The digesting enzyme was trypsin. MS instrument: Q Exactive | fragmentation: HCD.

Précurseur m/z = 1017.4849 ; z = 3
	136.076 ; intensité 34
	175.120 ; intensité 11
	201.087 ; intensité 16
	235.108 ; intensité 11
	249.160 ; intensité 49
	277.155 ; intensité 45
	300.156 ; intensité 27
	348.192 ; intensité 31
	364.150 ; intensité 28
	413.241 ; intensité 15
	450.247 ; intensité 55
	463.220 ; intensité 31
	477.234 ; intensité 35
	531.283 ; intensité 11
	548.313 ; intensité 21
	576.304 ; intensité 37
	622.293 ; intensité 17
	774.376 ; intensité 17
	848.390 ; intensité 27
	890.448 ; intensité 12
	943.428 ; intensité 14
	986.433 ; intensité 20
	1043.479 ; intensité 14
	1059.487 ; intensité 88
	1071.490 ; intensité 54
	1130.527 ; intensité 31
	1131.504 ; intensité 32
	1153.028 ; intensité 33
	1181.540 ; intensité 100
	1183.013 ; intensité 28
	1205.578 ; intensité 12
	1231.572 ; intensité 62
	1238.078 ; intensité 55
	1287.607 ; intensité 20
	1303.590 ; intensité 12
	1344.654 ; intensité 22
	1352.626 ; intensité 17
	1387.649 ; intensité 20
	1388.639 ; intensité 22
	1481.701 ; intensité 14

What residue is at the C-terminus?
Arginine, written R.

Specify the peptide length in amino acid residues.
Peptide length = 29 residues.

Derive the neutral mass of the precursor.
3049.433 Da, obtained as 3 × (m/z − 1.00728).

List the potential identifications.
IYAEVLGYGLSGDAC[+57.0215]HITAPNPEGDGAFR
P(correct): 99%
Also possible: none close

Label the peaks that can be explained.
  136.076 immonium Y
  175.120 y1
  201.087 internal AE
  235.108 internal YA
  249.160 a2
  277.155 b2
  300.156 internal AEV
  348.192 b3
  364.150 internal YAE
  413.241 internal AEVL
  450.247 y4
  463.220 internal YAEV
  477.234 b4
  548.313 a5
  576.304 b5
  622.293 y6
  848.390 y8
  986.433 y19 2+
  1059.487 y10
  1071.490 y21 2+
  1130.527 y11
  1153.028 y22 2+
  1181.540 y23 2+
  1231.572 y12
  1238.078 y24 2+
  1287.607 y25 2+
  1344.654 y13
  1387.649 y27 2+
  1481.701 y14

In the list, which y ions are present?
y1, y4, y6, y8, y10, y11, y12, y13, y14, y19, y21, y22, y23, y24, y25 and y27.

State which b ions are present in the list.
b2, b3, b4 and b5.